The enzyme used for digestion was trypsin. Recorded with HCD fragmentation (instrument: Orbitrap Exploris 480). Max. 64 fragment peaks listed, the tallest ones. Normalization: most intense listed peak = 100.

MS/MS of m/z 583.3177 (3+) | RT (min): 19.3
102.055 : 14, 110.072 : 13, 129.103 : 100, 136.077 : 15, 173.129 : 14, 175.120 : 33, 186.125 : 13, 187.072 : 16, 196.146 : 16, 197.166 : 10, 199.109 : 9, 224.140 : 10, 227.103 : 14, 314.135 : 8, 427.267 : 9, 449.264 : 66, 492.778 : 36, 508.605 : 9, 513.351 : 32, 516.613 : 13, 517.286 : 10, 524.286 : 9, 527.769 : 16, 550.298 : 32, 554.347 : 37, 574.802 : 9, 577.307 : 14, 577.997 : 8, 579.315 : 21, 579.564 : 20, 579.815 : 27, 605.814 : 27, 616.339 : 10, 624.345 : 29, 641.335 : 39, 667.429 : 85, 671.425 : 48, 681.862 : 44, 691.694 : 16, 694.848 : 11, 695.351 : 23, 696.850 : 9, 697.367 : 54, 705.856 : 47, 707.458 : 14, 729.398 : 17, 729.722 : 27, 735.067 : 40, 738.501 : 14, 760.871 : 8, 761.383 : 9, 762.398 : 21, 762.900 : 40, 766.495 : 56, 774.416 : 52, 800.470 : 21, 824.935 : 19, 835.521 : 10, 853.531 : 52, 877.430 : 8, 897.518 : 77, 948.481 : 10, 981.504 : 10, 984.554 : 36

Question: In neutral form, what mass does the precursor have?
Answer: 1746.931 Da, i.e. (m/z − 1.00728) × 3.

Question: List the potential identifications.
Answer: VTGKDLSPVERDIYR (confidence 0.99)

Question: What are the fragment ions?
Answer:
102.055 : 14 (immonium E), 110.072 : 13 (?), 129.103 : 100 (?), 136.077 : 15 (immonium Y), 173.129 : 14 (a2), 175.120 : 33 (y1), 186.125 : 13 (?), 187.072 : 16 (?), 196.146 : 16 (?), 197.166 : 10 (?), 199.109 : 9 (?), 224.140 : 10 (?), 227.103 : 14 (?), 314.135 : 8 (?), 427.267 : 9 (?), 449.264 : 66 (b9^2), 492.778 : 36 (?), 508.605 : 9 (?), 513.351 : 32 (?), 516.613 : 13 (y13^3), 517.286 : 10 (?), 524.286 : 9 (y8^2), 527.769 : 16 (?), 550.298 : 32 (y14^3), 554.347 : 37 (?), 574.802 : 9 (?), 577.307 : 14 (parent-H2O^3), 577.997 : 8 (?), 579.315 : 21 (?), 579.564 : 20 (?), 579.815 : 27 (?), 605.814 : 27 (?), 616.339 : 10 (?), 624.345 : 29 (y10^2), 641.335 : 39 (?), 667.429 : 85 (?), 671.425 : 48 (?), 681.862 : 44 (y11^2), 691.694 : 16 (?), 694.848 : 11 (?), 695.351 : 23 (?), 696.850 : 9 (?), 697.367 : 54 (b13-NH3^2), 705.856 : 47 (?), 707.458 : 14 (?), 729.398 : 17 (?), 729.722 : 27 (?), 735.067 : 40 (?), 738.501 : 14 (?), 760.871 : 8 (?), 761.383 : 9 (?), 762.398 : 21 (?), 762.900 : 40 (?), 766.495 : 56 (?), 774.416 : 52 (y13^2), 800.470 : 21 (?), 824.935 : 19 (y14^2), 835.521 : 10 (?), 853.531 : 52 (?), 877.430 : 8 (?), 897.518 : 77 (b9), 948.481 : 10 (?), 981.504 : 10 (?), 984.554 : 36 (?)